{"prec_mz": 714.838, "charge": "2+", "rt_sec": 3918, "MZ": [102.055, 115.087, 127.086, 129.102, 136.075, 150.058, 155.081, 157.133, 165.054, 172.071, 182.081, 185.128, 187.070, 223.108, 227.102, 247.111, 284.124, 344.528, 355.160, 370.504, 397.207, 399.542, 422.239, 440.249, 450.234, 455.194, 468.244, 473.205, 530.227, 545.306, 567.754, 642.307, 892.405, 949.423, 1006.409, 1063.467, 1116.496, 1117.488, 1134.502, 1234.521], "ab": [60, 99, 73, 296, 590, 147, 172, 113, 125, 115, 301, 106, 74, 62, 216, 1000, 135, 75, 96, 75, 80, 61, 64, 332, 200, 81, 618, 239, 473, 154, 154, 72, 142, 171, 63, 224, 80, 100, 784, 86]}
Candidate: KPTDAESYGNAIY
ID confidence: very high
Competing matches: nothing close
Modified residues: none | Elemental formula: C63H93N15O23 | Calculated monoisotopic mass: 1427.6569 Da | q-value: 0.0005 | Order not fixed by the main ion series: K1-E6, S7-Y8
Matched peaks: 102.055 imm(E), 136.075 imm(Y), 182.081 y1, 567.754 b11++, 642.307 b6, 892.405 b8, 949.423 b9, 1063.467 b10, 1116.496 b11-H2O, 1134.502 b11

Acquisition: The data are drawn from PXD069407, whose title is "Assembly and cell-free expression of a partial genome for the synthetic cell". Experimental condition: material: cell-free expression reaction (PURE system); time: 16 h at 37 °C; extract: tryptic digest. The enzyme used for digestion was trypsin. MS used: Q Exactive.